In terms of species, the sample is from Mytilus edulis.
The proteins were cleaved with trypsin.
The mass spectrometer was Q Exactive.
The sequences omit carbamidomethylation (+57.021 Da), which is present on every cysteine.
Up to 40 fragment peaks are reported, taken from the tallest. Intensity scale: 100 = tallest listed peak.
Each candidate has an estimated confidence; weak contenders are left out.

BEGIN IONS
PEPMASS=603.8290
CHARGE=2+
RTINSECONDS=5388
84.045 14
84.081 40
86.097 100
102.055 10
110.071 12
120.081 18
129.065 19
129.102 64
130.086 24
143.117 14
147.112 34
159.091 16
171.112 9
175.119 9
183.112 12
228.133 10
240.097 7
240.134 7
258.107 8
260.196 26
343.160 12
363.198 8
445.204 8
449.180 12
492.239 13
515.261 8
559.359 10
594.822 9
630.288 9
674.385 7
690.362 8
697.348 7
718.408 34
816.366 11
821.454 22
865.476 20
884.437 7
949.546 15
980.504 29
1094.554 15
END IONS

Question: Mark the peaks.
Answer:
147.112: y_1
260.196: y_2
559.359: y_4
674.385: y_5
821.454: y_6
949.546: y_7
258.107: b_2
129.102: y_1-H2O
130.086: y_1-NH3
240.097: b_2-H2O
515.261: b_4-H2O
630.288: b_5-H2O
816.366: b_6-H2O
102.055: a_1
594.822: precursor-H2O(2+)
449.180: internal-FDW
84.045: E-H2O immonium
84.081: K-NH3 immonium
86.097: L/I immonium
120.081: F immonium
159.091: W immonium

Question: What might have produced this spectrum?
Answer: EQKFDWILK [firm, 99%]
Probable co-eluting peptide: LNDFLLETSR/2 at m/z 604.32, with y_1 175.119, b_2 228.133, b_3 343.160, y_3 363.198, y_4 492.239, y_6 718.408, y_7 865.476, y_8 980.504